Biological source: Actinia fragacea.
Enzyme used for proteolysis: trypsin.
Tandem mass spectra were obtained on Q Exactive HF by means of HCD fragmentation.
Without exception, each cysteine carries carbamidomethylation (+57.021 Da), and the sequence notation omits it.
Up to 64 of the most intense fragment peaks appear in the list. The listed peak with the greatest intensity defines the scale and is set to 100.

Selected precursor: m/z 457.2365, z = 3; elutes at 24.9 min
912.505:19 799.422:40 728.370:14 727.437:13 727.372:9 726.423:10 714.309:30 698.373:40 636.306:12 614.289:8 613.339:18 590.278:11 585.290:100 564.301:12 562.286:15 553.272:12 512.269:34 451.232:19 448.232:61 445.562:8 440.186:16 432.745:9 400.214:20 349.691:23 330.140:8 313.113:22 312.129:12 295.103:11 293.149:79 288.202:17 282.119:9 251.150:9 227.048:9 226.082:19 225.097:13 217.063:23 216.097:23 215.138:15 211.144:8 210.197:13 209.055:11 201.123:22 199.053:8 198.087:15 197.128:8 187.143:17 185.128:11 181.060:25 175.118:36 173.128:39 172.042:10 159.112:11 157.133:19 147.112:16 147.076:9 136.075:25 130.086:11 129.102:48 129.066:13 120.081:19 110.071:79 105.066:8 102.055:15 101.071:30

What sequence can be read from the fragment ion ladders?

Precursor record: m/z 457.2365 | charge 3+ | neutral mass 1368.688 Da.

From a start of water plus a proton (19.018), the y ions read from the C-terminal end:
y1 175.118: +156.100 = R
y2 288.202: +113.084 = L/I
y3 448.232: +160.030 = C(+57.02)
y4 585.290: +137.058 = H
y5 698.373: +113.083 = L/I
y6 799.422: +101.049 = T
y7 912.505: +113.083 = L/I
Difference between MH+ and the last y ion: 457.19 = a gap that this step does not resolve

The steps fix {457.19}LTLHCLR, where a mass stands for residues that they leave open. I and L are not distinguished.

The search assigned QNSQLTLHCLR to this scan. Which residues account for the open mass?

QNSQ weighs 457.192, for the gap of 457.19.
Peptide mass: 1368.693 Da (calculated).

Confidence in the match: 99%
Identified fragments:
a1	101.071
imm H	110.071
y1	175.118
int. LT-CO	187.143
int. LT-H2O	197.128
int. SQ-H2O	198.087
int. LT	215.138
int. SQ	216.097
b2-H2O	225.097
b2-NH3	226.082
int. LH	251.150
y2	288.202
y4²⁺	293.149
b3-H2O	312.129
b3-NH3	313.113
b3	330.140
y5²⁺	349.691
y6²⁺	400.214
b4-H2O	440.186
y3	448.232
precursor-H2O³⁺	451.232
y8-NH3²⁺	512.269
b5-H2O	553.272
y9²⁺	564.301
y4	585.290
y5	698.373
y6	799.422
y7	912.505